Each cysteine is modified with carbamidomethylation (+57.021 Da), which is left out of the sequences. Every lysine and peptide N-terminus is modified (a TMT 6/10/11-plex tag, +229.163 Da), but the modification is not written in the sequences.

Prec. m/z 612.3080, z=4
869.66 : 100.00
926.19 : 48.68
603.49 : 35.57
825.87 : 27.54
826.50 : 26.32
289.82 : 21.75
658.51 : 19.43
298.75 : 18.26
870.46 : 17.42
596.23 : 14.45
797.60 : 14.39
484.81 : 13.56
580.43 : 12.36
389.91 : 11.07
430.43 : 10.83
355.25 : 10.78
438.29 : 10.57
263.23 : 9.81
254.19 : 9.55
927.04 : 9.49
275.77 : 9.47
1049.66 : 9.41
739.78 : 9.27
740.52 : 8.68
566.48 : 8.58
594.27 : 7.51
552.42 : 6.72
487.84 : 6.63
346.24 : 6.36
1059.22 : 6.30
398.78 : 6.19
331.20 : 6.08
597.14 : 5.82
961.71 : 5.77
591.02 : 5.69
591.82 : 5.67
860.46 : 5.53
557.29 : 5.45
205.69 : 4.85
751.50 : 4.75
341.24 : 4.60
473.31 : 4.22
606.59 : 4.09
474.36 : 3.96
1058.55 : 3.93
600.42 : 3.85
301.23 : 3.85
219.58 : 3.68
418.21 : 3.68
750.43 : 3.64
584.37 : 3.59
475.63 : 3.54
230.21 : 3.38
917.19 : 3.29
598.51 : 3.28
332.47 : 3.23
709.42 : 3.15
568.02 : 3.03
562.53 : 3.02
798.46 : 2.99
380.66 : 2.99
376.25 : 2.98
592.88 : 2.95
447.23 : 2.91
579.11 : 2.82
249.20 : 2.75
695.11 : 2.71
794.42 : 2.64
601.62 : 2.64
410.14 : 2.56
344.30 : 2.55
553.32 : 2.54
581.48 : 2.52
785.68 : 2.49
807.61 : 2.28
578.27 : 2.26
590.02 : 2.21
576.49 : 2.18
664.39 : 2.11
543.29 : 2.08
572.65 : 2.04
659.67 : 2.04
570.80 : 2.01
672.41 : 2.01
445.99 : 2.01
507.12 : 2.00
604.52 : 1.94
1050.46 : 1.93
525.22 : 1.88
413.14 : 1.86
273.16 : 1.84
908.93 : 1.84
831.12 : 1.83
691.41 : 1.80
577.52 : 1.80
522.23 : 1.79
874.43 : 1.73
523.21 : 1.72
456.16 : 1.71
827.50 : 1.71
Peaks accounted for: y2 (331.20), y7 2+ (430.43), y11 2+ (658.51), y12 2+ (739.78), y13 2+ (797.60), y14 2+ (825.87), y15 2+ (869.66), y16 2+ (926.19), b1 (301.23), b2 (438.29), b3 2+ (263.23), b4 (596.23), b4 2+ (298.75), b5 (709.42), b5 2+ (355.25), b8 2+ (484.81), b9 2+ (566.48), b18-H2O 2+ (1049.66), b4 M+1 (597.14)
Candidates:
1. AHSALSGDYVIEDVQGEDRR (0.99)
Mods: only the fixed ones | Precursor error: -2.4 ppm | Share of listed intensity explained: 47% | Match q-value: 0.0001 | Order taken from the database: V10-D13, V14-D18

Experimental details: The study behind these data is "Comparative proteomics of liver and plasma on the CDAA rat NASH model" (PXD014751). The sample originates from Rattus norvegicus. The enzyme used for digestion was trypsin. Spectra were acquired by CID fragmentation; the instrument was Orbitrap Fusion Lumos. Fragments were measured at unit resolution, so match them within 0.5 m/z.